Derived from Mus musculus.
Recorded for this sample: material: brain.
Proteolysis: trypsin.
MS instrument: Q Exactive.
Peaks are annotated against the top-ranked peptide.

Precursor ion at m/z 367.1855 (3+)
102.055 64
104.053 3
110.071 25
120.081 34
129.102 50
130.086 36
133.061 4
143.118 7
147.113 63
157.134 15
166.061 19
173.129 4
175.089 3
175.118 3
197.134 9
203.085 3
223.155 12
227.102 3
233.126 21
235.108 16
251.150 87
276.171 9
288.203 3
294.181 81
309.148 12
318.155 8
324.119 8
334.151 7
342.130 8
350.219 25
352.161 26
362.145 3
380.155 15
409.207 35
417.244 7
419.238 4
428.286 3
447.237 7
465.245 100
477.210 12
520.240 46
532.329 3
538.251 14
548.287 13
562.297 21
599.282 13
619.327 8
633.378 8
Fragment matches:
y1 +K 147.113
y2 +F 294.181
y3 +N(deam) 409.207
y4 +E 538.251
y5^2 +P 318.155
b2 +LH 251.150
b3 +V 350.219
b4 +D 465.245
b4^2 233.126
b5 +P 562.297
y1-H2O 129.102
y1-NH3 130.086
y2-H2O 276.171
y4-H2O 520.240
y5-H2O^2 309.148
b4-H2O 447.237
a2 223.155
internal-PE 227.102
internal-DPE-H2O 324.119
internal-DPE 342.130
internal-HVD 352.161
imm. E 102.055
imm. H 110.071
imm. F 120.081
Proposed peptide: LHVDPEN(deam)FK (prob. 0.99)
Mods: deamidation on N7
Chemical formula: C50H74N12O16
Theoretical neutral mass: 1098.5346 Da
Share of listed intensity explained: 81%
Bond coverage: 7 of 8
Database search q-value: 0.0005
Observed mass: 1098.535 Da
Order not shown by the fragments: L1-H2